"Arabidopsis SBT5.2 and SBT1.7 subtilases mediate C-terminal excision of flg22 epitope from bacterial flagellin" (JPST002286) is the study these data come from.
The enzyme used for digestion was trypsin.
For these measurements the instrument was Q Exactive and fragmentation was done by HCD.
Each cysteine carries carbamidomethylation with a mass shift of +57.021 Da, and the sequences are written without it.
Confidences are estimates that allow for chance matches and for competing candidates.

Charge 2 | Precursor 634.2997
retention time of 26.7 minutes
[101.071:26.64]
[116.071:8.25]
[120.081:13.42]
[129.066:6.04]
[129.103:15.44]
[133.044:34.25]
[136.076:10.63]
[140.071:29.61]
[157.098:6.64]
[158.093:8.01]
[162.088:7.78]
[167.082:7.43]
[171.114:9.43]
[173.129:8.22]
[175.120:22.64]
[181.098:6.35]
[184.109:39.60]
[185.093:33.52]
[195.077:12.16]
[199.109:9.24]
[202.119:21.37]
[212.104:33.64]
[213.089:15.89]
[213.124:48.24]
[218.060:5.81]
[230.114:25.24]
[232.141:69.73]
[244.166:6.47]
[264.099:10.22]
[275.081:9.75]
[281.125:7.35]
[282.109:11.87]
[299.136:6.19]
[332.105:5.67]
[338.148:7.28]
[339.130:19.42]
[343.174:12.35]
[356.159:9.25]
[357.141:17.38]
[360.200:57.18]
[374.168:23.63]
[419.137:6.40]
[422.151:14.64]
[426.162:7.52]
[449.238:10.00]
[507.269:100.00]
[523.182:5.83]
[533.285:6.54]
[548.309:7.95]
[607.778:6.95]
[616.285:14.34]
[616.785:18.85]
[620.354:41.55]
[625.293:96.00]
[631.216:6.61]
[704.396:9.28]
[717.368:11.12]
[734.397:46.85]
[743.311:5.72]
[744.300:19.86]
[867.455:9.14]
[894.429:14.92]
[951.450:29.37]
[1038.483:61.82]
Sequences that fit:
#1 QTSGCNLFQGR (high, 90%)
Modified residues: only the fixed ones; Theoretical neutral mass: 1266.5775 Da; Explained intensity: 67%; Measured neutral mass: 1266.585 Da; Residues whose order the peaks leave open: Q1-T2
Fragment annotation:
y1	175.120
y2	232.141
y3	360.200
y4	507.269
y5	620.354
y6	734.397
y7	894.429
y8	951.450
y9	1038.483
b2	230.114
b4	374.168
y1-NH3	158.093
y3-NH3	343.174
y6-NH3	717.368
b2-H2O	212.104
b2-NH3	213.089
b3-H2O	299.136
b4-H2O	356.159
b4-NH3	357.141
b6-NH3	631.216
b7-H2O	743.311
b7-NH3	744.300
a1	101.071
a2	202.119
precursor-H2O²⁺	625.293
int(GC)	218.060
int(CN)	275.081
int(GCN)	332.105
int(SGCN)	419.137
Imm-F	120.081
Imm-C(cam)	133.044